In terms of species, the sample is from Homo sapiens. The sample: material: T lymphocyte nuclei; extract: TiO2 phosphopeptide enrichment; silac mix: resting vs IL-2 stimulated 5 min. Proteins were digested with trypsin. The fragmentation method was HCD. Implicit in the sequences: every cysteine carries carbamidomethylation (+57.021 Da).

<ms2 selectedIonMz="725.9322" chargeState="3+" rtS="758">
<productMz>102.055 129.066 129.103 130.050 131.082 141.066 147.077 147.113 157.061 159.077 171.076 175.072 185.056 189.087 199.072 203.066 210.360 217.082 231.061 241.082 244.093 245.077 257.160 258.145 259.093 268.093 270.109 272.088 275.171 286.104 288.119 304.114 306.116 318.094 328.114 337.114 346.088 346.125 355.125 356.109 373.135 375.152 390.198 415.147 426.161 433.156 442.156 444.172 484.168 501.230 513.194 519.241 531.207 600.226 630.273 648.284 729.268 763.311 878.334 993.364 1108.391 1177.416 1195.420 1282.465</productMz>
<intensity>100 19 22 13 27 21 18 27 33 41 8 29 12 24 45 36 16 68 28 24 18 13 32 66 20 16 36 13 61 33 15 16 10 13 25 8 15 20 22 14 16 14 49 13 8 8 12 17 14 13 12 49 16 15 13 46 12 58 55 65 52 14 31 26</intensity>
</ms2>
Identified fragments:
- 147.113: y1 +K
- 275.171: y2 +Q
- 390.198: y3 +D
- 519.241: y4 +E
- 648.284: y5 +E
- 763.311: y6 +D
- 878.334: y7 +D
- 993.364: y8 +D
- 1108.391: y9 +D
- 1195.420: y10 +S
- 1282.465: y11 +S
- 159.077: b2 +AS
- 288.119: b3 +E
- 375.152: b4 +S
- 129.103: y1-H2O
- 257.160: y2-H2O
- 258.145: y2-NH3
- 501.230: y4-H2O
- 630.273: y5-H2O
- 1177.416: y10-H2O
- 141.066: b2-H2O
- 270.109: b3-H2O
- 444.172: b5-H2O
- 531.207: b6-H2O
- 131.082: a2
- 147.077: int(SS-CO)
- 157.061: int(SS-H2O)
- 175.072: int(SS)
- 185.056: int(SD-H2O)
- 189.087: int(SE-CO)
- 199.072: int(SE-H2O)
- 203.066: int(SD)
- 217.082: int(SE)
- 231.061: int(DD)
- 241.082: int(EE-H2O)
- 244.093: int(DQ)
- 245.077: int(DE)
- 259.093: int(EE)
- 286.104: int(SES-H2O)
- 304.114: int(SES)
- 318.094: int(SDD)
- 328.114: int(SEE-H2O)
- 346.088: int(DDD)
- 346.125: int(SEE)
- 355.125: int(EDQ-H2O)
- 373.135: int(EDQ)
- 433.156: int(SSEE)
- 102.055: Imm-E
Call: ASESSSSEESSDDDDEEDQK - 0.99
Formula: C80H122N22O49 | Calculated mass: 2174.7731 Da | Error: +0.8 ppm | Intensity explained: 88% | Cleavages seen: 14 of 19 | Source protein: Nucleolar and coiled-body phosphoprotein 1 (NOLC1, Q14978) | Protein positions: 123-142 | Measured neutral mass: 2174.775 Da | Order taken from the database: A1-S2, S5-E9